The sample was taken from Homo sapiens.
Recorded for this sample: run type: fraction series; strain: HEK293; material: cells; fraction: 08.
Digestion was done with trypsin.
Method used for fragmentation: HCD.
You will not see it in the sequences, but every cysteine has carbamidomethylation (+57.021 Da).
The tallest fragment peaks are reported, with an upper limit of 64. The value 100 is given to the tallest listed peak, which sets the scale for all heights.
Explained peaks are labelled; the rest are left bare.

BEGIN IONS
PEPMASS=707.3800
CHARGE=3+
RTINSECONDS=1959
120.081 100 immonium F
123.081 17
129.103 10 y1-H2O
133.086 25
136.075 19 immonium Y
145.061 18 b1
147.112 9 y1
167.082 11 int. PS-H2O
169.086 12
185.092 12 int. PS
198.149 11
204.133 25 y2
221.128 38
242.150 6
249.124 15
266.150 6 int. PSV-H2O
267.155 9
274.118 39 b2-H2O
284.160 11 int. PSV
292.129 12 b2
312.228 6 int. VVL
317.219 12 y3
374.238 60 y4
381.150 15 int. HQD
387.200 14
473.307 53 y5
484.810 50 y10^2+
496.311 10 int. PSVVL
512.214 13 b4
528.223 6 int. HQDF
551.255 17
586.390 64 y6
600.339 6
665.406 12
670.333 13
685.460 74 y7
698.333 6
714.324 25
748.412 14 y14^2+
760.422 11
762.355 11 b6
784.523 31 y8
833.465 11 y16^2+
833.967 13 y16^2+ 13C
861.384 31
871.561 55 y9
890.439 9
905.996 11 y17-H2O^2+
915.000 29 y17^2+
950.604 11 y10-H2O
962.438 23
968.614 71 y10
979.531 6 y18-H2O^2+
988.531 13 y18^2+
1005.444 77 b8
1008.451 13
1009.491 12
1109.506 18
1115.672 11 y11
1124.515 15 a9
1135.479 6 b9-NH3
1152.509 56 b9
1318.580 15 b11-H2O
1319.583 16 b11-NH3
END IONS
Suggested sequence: (carb)-TFYGLHQDFPSVVLVGLGK
How sure: secure
Elemental formula: C100H150N24O27
Precursor mass error: +3.7 ppm
Matched intensity: 76%
Backbone bonds with an ion: 17 of 18
From protein: Cytosol aminopeptidase (LAP3, P28838)
Location: 85-103
Stretches of unproven order: Q7-D8